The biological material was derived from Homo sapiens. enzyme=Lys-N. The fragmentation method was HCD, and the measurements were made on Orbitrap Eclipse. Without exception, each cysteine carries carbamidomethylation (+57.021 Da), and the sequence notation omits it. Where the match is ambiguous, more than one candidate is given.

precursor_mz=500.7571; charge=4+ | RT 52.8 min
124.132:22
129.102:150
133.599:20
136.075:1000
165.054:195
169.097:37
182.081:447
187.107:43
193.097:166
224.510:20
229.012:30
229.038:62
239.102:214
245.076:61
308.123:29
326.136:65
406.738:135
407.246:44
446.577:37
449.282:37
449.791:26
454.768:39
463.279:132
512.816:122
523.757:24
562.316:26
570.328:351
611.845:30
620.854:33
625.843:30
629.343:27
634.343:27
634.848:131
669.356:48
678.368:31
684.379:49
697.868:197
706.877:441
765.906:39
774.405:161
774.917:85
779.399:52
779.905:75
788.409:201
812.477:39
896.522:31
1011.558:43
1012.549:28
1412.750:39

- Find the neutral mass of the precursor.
  Evaluating 4 × (m/z − 1.00728) gives 1998.999 Da.

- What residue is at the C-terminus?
  Tyrosine (Y)

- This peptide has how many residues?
  Its length is 19 residues.

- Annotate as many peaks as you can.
  136.075  imm Y
182.081  y1
706.877  b14²⁺
570.328  b11²⁺
239.102  y2
788.409  b15²⁺
697.868  b14-H2O²⁺
406.738  b8²⁺
463.279  b9²⁺
634.848  b12²⁺
512.816  b10²⁺
779.905  b15-NH3²⁺
326.136  y3
245.076  internal-DE
779.399  b15-H2O²⁺
669.356  b13-H2O²⁺
187.107  internal-VS
454.768  b9-NH3²⁺
1412.750  b14
812.477  b8
169.097  b2-NH3
678.368  b13²⁺
625.843  b12-H2O²⁺
308.123  y3-H2O

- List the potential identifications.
  KGKAGRVDLVDESGYVSGY, 99%

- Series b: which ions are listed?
  b8, b9, b10, b11, b12, b13, b14 and b15.

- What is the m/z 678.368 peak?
  m/z 678.368 is b13²⁺: the first 13 residues (KGKAGRVDLVDES), charge 2+.